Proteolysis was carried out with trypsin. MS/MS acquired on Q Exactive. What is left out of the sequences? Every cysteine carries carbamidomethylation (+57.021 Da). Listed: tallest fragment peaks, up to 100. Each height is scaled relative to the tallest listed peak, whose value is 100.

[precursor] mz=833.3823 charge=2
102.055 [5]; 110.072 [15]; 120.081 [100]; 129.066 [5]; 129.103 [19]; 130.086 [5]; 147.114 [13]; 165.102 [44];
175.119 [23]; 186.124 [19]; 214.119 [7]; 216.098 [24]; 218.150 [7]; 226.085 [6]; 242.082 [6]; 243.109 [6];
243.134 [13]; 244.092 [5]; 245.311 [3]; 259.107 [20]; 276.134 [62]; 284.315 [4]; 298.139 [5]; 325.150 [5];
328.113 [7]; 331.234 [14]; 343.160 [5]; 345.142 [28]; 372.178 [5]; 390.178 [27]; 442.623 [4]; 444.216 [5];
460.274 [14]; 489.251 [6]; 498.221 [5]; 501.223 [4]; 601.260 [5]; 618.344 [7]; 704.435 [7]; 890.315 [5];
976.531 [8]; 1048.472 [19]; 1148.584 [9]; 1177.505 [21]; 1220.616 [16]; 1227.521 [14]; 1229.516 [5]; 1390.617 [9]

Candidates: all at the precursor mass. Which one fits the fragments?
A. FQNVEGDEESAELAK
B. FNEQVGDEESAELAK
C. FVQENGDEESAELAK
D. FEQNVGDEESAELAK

Candidate A: FQNVEGDEESAELAK. Ion matches (b and y): 11 for A, 6 for B, 6 for C and 6 for D.

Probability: 99%
Ion assignments:
imm F	120.081
b2	276.134
b3	390.178
y11	1177.505
b2-NH3	259.107
NV-CO internal	186.124
y10	1048.472
y1-H2O	129.103
y4	460.274
y3	331.234
EL internal	243.134
y1	147.114
y13	1390.617
y6	618.344
y2	218.150
NV internal	214.119
QN internal	243.109
b4	489.251
NVE internal	343.160
NVE-H2O internal	325.150
b5-NH3	601.260
imm E	102.055
y1-NH3	130.086